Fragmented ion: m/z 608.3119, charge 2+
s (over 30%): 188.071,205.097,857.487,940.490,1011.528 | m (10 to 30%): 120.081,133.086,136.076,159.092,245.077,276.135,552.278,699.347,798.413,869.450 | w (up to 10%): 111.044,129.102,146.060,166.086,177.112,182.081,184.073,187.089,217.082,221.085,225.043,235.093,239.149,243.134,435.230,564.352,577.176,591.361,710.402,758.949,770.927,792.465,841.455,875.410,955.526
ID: TEALHFVAAAW [0.99]
Monoisotopic mass: 1214.6084 Da
Share of listed intensity explained: 46%
Cleavages seen: 6 of 10
Protein: Major centromere autoantigen B (CENPB, P07199)
Protein positions: 362-372
Observed mass: 1214.609 Da
Stretches of unproven order: T1-H5
Fragment ions: 205.097: y1, 276.135: y2, 552.278: b5, 699.347: b6, 798.413: b7, 869.450: b8, 435.230: b8++, 940.490: b9, 1011.528: b10, 841.455: a8, 120.081: immonium F, 159.092: immonium W

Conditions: Taxonomy: Homo sapiens. Sample conditions: material: primary tumor tissue (colon); clinical group: colorectal signet ring cell carcinoma; extract: HLA class I peptides (W6/32 immunoprecipitation). No enzymatic digestion preceded the measurement of these peptides. The instrument was Orbitrap Ascend.